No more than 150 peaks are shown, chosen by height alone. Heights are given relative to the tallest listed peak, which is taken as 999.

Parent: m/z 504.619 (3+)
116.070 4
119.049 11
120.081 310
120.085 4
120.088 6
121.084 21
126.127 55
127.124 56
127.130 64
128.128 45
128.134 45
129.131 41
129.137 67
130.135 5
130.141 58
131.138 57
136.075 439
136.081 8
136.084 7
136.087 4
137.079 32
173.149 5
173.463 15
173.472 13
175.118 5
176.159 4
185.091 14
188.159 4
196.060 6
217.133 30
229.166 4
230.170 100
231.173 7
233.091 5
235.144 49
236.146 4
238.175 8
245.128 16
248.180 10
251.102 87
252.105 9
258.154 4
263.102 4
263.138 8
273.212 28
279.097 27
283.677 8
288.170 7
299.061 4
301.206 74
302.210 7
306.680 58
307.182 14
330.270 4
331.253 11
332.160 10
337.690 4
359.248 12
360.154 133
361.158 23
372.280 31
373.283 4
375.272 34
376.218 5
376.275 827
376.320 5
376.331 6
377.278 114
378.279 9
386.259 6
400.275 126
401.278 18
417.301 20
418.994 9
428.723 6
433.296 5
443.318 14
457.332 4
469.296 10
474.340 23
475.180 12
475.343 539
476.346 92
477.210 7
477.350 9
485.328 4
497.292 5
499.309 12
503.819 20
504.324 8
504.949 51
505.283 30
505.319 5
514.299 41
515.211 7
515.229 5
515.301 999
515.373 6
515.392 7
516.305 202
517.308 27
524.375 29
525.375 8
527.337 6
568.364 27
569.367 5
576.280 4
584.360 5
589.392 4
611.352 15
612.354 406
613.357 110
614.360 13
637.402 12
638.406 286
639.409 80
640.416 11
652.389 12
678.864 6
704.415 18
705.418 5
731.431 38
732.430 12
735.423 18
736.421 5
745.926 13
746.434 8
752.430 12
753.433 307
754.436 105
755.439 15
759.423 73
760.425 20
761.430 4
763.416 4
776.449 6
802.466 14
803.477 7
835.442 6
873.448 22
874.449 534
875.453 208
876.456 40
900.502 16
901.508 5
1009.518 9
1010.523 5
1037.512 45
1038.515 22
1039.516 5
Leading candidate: [TMT6plex]-AVDPFDYVK[TMT6plex], firm
PTMs: a TMT 6/10/11-plex tag on the N-terminus and a TMT 6/10/11-plex tag on K9
Formula: C66[13C]8H112N12[15N]2O19
Calculated monoisotopic mass: 1510.8437 Da
Cleavages seen: 8 of 8
Protein: Vacuolar protein sorting-associated protein 1 (CTHT_0061810, G0SFF0)
Organism: Chaetomium thermophilum
Precursor neutral mass: 1510.835 Da
Order taken from the database: none
Fragment assignments:
120.08,imm. F
121.08,imm. F 13C
126.13,tag reporter
127.12,tag reporter
127.13,tag reporter
128.13,tag reporter
128.13,tag reporter
129.13,tag reporter
129.14,tag reporter
130.14,tag reporter
130.14,tag reporter
131.14,tag reporter
136.08,imm. Y
217.13,int(PF-CO)
230.17,tag ion
231.17,tag ion 13C
235.14,int(YV-CO)
236.15,int(YV-CO) 13C
238.18,y(2)^2
245.13,int(PF)
251.10,int(DY-CO)
252.11,int(DY-CO) 13C
263.10,int(FD)
263.14,int(YV)
273.21,a(1)
279.10,int(DY)
301.21,b(1)
302.21,b(1) 13C
359.25,y(1)-NH3
360.15,int(DPF)
361.16,int(DPF) 13C
372.28,a(2)
373.28,a(2) 13C
376.28,y(1)
377.28,y(1) 13C
378.28,y(1) 13C2
400.28,b(2)
401.28,b(2) 13C
457.33,y(2)-H2O
475.18,int(DPFD)
475.34,y(2)
476.35,y(2) 13C
477.35,y(2) 13C2
497.29,b(3)-H2O
515.30,b(3)
516.31,b(3) 13C
517.31,b(3) 13C2
584.36,a(4)
612.35,b(4)
613.36,b(4) 13C
614.36,b(4) 13C2
638.41,y(3)
639.41,y(3) 13C
640.42,y(3) 13C2
731.43,a(5)
732.43,a(5) 13C
735.42,y(4)-H2O
736.42,y(4)-H2O 13C
753.43,y(4)
754.44,y(4) 13C
755.44,y(4) 13C2
759.42,b(5)
760.43,b(5) 13C
761.43,b(5) 13C2
874.45,b(6)
875.45,b(6) 13C
876.46,b(6) 13C2
900.50,y(5)
901.51,y(5) 13C
1009.52,a(7)
1010.52,a(7) 13C
1037.51,b(7)
1038.52,b(7) 13C
1039.52,b(7) 13C2

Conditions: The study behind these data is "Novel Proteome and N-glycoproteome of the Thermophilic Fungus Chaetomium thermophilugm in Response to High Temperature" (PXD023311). Biological source: Thermochaetoides thermophila. Experimental condition: strain: CGMCC 3.17990; material: mycelium; medium: CCM medium; time: 3 days growth; temperature: 30, 50 and 55 °C mixed in one TMT set; fraction: 2. Cleaved with trypsin. Mass spectrometer Q Exactive Plus, fragmentation HCD.